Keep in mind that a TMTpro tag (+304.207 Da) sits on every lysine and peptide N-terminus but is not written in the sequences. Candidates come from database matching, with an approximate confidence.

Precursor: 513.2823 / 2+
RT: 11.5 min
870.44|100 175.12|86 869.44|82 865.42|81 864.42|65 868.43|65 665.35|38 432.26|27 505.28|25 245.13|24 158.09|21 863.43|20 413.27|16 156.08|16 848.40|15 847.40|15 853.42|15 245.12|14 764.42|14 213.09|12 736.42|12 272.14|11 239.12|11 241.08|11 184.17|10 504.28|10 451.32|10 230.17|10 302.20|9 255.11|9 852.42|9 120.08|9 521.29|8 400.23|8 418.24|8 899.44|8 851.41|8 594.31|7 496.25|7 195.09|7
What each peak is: y1 +R 175.12, y4 +GVS 418.24, y5 +S 505.28, b2 +SE 521.29, b4 +SG 665.35, b5 +V 764.42, y1-NH3 158.09, y2-NH3 245.13, y4-H2O 400.23, a5 736.42, parent-H2O^2+ 504.28
First choice: SESGVSR (prob. 99%)
Mods: only the fixed ones; Elemental formula: C35[13C]7H73N11[15N]2O16; Share of listed intensity explained: 27%; Organism: Mus musculus

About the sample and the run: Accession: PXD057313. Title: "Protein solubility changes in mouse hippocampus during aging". Species sampled: Mus musculus. Conditions of this sample: run type: fraction series; material: hippocampus; fraction: 20. The enzyme used for digestion was trypsin. Peptides were fragmented with HCD and the spectra were recorded on Orbitrap Exploris 480.